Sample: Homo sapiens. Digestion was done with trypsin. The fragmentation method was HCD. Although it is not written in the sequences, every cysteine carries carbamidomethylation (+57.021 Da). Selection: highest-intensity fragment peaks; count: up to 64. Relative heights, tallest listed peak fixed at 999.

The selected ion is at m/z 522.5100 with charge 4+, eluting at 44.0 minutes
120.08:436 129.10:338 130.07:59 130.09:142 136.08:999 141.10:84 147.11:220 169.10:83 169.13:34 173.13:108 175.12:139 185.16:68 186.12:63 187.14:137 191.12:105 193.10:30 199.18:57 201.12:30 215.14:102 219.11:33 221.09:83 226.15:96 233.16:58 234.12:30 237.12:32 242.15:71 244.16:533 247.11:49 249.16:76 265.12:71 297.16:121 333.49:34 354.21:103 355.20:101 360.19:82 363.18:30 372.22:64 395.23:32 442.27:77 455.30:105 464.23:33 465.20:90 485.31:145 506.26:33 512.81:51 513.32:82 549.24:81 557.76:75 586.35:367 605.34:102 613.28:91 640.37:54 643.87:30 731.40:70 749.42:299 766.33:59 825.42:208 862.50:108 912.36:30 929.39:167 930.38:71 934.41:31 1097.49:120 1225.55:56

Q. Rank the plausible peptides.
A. YGMNPHQTPAQLYTLQPK
Probability: 0.90
Close rivals: none

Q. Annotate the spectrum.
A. y1-H2O (129.10); y1-NH3 (130.09); imm Y (136.08); int PA-CO (141.10); y1 (147.11); int PA (169.10); int TL-CO (187.14); a2 (193.10); int TL (215.14); b2 (221.09); y2-H2O (226.15); int YT-CO (237.12); int QL (242.15); y2 (244.16); int YT-H2O (247.11); int YT (265.12); int PAQ (297.16); y3-H2O (354.21); y3-NH3 (355.20); int PHQ (363.18); y3 (372.22); int PHQT (464.23); b8^2 (465.20); y4 (485.31); int QLYT (506.26); b10^2 (549.24); y5 (586.35); b11^2 (613.28); y6-H2O (731.40); y6 (749.42); y7 (862.50); b8-NH3 (912.36); b8 (929.39); b10 (1097.49); b11 (1225.55)

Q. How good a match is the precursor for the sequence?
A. From the calculated m/z, 522.5149, an error of -9.4 ppm follows.